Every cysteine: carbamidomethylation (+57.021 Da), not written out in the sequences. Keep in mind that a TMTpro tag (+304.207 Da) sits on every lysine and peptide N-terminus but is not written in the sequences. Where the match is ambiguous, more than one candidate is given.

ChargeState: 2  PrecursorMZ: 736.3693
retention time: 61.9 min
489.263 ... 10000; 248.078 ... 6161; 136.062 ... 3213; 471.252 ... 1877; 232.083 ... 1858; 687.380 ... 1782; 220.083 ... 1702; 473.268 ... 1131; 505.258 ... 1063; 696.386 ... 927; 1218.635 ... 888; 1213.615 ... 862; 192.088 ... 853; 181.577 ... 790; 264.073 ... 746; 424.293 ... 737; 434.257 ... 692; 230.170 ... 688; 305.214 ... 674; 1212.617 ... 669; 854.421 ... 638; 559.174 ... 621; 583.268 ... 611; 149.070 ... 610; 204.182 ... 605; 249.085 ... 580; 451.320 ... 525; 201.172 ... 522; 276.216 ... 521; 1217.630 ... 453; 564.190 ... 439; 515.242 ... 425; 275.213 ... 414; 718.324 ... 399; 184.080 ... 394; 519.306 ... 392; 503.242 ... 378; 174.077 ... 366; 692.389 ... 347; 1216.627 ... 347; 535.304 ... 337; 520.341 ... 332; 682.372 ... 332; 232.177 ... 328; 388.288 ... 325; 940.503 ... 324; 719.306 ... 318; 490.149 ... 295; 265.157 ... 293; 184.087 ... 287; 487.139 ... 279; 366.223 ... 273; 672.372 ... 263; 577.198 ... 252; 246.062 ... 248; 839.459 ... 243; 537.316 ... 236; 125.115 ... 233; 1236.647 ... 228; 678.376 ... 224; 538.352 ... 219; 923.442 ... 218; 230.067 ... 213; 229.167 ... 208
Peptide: ETFGDS[Phospho]K
Posterior probability: 90%
Modifications: phosphorylation on S6; Chemical formula: C49[13C]14H101N10[15N]4O23P; Monoisotopic mass: 1470.7253 Da; Explained intensity: 12%; Bonds covered: 5 of 6; Species: Mus musculus; Observed mass: 1470.724 Da; Order not shown by the fragments: G4-D5
Peak identities: 305.214 [cleaved tag], 434.257 [b(1)], 451.320 [y(1)], 520.341 [y(2)-H3PO4], 535.304 [b(2)], 682.372 [b(3)], 687.380 [precursor-H3PO4^2+], 692.389 [y(4)-H3PO4], 839.459 [y(5)-H3PO4], 854.421 [b(5)], 923.442 [b(6)-H3PO4], 940.503 [y(6)-H3PO4]

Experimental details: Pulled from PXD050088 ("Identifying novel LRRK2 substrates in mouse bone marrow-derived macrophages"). The sample was sourced from Mus musculus. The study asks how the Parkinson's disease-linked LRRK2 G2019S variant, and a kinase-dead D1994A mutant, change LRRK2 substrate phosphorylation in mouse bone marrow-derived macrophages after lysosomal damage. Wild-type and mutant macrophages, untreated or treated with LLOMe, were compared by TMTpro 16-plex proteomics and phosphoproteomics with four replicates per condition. Sample details: material: bone marrow-derived macrophages. The protease used was trypsin. Fragmentation by HCD; spectra measured on Orbitrap Eclipse.